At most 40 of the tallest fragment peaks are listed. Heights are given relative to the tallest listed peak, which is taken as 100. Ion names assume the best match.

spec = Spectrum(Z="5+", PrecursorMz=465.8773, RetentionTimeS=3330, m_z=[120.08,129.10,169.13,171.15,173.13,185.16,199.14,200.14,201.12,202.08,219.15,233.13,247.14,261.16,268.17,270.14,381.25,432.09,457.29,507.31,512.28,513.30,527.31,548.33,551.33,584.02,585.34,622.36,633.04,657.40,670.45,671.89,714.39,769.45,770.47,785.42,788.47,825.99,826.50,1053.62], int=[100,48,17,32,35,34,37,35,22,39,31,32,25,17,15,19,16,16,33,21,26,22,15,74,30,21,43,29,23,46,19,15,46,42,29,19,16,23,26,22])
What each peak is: [(457.29, "y(4)"), (657.40, "y(6)"), (1053.62, "y(9)"), (527.31, "y(9)²⁺"), (769.45, "y(14)²⁺"), (513.30, "y(14)³⁺"), (825.99, "y(15)²⁺"), (584.02, "y(16)³⁺"), (633.04, "y(17)³⁺"), (201.12, "b(2)"), (129.10, "y(1)-H2O"), (173.13, "a(2)"), (120.08, "F immonium"), (826.50, "y(15)²⁺ iso1")]
Candidates:
  LSNIFVIGKGNKPWISLPRGK isolated at M+1 (90%)
Mods: none; Calculated monoisotopic mass: 2323.3529 Da; Precursor neutral mass: 2324.350 Da (M+1 peak)

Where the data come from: The sample material stems from Homo sapiens. Experimental condition: material: cell lysate; method: SILAC, Q Exactive; silac pair: MCF-10A vs MCF-7. Enzymatic digestion was performed using trypsin. Fragmentation: HCD.